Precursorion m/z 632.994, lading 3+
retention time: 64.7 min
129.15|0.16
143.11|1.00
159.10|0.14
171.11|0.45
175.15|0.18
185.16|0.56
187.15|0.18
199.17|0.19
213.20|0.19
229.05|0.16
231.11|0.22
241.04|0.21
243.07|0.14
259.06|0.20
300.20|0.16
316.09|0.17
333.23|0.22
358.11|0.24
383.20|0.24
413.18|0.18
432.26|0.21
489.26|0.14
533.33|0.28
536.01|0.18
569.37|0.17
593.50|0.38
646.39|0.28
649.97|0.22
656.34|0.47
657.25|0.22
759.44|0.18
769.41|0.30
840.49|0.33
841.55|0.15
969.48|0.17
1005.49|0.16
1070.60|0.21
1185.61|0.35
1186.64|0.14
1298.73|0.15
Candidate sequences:
  AVEEGILDTEALSHVGTR - 99%
Molecular formula: C80H133N23O30 | Calculated mass: 1895.9589 Da | Explained intensity: 64% | Bond coverage: 13 of 17 | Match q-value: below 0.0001 | From protein: Agmatinase (MSMEI_4349, I7GDH8) | Location: 174-191
Marked peaks:
129.15|0.16 [?]
143.11|1.00 [a2]
159.10|0.14 [?]
171.11|0.45 [b2]
175.15|0.18 [y1]
185.16|0.56 [?]
187.15|0.18 [?]
199.17|0.19 [?]
213.20|0.19 [?]
229.05|0.16 [?]
231.11|0.22 [?]
241.04|0.21 [?]
243.07|0.14 [?]
259.06|0.20 [y2-NH3]
300.20|0.16 [b3]
316.09|0.17 [y3-NH3]
333.23|0.22 [y3]
358.11|0.24 [?]
383.20|0.24 [?]
413.18|0.18 [?]
432.26|0.21 [y4]
489.26|0.14 [?]
533.33|0.28 [y15+++]
536.01|0.18 [y10++]
569.37|0.17 [y5]
593.50|0.38 [y11++]
646.39|0.28 [?]
649.97|0.22 [y12++]
656.34|0.47 [y6]
657.25|0.22 [y6 isotope]
759.44|0.18 [?]
769.41|0.30 [y7]
840.49|0.33 [y8]
841.55|0.15 [y8 isotope]
969.48|0.17 [y9]
1005.49|0.16 [?]
1070.60|0.21 [y10]
1185.61|0.35 [y11]
1186.64|0.14 [y11 isotope]
1298.73|0.15 [y12]

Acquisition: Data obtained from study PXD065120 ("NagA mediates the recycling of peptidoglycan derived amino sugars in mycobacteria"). Biological source: Mycolicibacterium smegmatis. Experimental condition: material: whole cells; medium: Middlebrook 7H9; time: mid-exponential phase (OD600 0.8); genotype: wild type. Digestion protease: trypsin. MS/MS acquired on Orbitrap Fusion. Fragment m/z values are accurate only to about 0.5.